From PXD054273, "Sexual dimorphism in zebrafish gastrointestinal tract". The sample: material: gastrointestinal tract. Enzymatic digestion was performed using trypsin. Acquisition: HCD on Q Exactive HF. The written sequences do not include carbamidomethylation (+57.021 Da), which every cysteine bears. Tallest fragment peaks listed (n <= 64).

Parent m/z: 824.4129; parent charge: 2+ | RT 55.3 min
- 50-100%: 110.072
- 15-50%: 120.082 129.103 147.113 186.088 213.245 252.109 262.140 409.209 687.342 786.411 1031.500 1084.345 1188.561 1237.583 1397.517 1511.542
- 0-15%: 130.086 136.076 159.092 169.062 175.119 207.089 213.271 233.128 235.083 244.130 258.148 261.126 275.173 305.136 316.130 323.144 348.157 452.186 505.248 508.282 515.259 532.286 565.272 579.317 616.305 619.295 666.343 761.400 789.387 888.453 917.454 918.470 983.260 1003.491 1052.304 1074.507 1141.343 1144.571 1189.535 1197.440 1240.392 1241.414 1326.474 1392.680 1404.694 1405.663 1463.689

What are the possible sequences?
GVSPYINMVATPENR, 99%

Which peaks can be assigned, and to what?
129.103 → a2
136.076 → imm. Y
175.119 → y1
244.130 → b3
348.157 → internal SPY
515.259 → y4
616.305 → y5
619.295 → internal PYINM
687.342 → y6
786.411 → y7
917.454 → y8
1031.500 → y9
1144.571 → y10
1404.694 → y12

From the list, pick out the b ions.
b3.

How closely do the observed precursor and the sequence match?
That is an error of +1.6 ppm, since the calculated m/z is 824.4116.

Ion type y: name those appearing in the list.
y1, y4, y5, y6, y7, y8, y9, y10 and y12.

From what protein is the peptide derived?
chitinase (chia.1, Q7ZVF1), residues 103 to 117.